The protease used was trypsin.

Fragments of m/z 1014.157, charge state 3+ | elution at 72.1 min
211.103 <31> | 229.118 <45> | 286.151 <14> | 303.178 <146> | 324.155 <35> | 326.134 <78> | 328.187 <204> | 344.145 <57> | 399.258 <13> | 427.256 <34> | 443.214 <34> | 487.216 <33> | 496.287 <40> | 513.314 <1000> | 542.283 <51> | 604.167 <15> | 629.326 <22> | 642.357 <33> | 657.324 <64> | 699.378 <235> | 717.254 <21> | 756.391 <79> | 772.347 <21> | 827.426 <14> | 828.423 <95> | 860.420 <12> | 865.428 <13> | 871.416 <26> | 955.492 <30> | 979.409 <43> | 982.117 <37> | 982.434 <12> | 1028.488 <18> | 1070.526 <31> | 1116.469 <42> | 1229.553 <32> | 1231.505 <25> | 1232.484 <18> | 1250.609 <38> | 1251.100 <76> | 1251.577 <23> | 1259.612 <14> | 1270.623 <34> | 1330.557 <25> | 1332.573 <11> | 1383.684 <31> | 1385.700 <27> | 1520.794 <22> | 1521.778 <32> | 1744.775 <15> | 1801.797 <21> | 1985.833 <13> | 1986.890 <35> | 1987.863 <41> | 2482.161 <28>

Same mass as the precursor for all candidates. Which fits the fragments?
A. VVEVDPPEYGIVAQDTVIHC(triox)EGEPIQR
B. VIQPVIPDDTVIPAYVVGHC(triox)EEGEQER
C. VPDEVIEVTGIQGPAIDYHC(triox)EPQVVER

The peptide is VVEVDPPEYGIVAQDTVIHC(triox)EGEPIQR (A). Per candidate, the matched b and y ions number 13 for A, 0 for B and 1 for C.

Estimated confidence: probable
Identified fragments:
ion	m/z
int VE	229.118
y2-NH3	286.151
y2	303.178
int PPE	324.155
int EVD-H2O	326.134
b3	328.187
int EVD	344.145
a4	399.258
b4	427.256
int VEVD	443.214
int PPEY	487.216
y4-NH3	496.287
y4	513.314
b5	542.283
y5	642.357
int PPEYGI	657.324
y6	699.378
y7	828.423
b8	865.428
y8	979.409
b9	1028.488
y9	1116.469
y10	1229.553
y22-NH3	2482.161